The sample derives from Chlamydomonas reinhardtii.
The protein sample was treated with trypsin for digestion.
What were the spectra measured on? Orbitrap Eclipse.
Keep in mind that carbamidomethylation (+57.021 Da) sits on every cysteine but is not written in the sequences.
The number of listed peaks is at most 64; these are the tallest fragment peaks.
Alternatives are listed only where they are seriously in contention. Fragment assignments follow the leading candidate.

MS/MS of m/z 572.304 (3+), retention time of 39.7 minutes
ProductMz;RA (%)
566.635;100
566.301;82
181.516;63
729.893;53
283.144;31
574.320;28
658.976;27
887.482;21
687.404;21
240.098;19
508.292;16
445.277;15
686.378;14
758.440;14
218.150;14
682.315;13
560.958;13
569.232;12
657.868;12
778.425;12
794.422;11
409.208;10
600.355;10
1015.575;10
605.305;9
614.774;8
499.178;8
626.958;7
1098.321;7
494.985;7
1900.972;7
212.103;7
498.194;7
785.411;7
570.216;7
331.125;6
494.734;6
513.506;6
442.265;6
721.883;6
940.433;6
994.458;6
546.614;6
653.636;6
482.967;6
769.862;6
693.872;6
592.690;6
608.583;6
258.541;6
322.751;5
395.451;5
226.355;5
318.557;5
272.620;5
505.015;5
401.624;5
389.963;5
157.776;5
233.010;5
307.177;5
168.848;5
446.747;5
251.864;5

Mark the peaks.
218.150  y2
445.277  y5
574.320  y6
687.404  y7
758.440  y8
887.482  y9
1015.575  y10
508.292  y10++
600.355  y12++
657.868  y13++
686.378  y14++
729.893  y15++
785.411  y16-NH3++
240.098  b2-NH3
498.194  b5-H2O
499.178  b5-NH3
569.232  b6-H2O
570.216  b6-NH3
682.315  b7-H2O
940.433  b9-NH3
566.301  parent-H2O+++
331.125  int. SGDA
442.265  int. ALKE
566.635  parent-H2O+++ 13C

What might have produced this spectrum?
QQSGDALKEALEAGVAK
Probability: 99%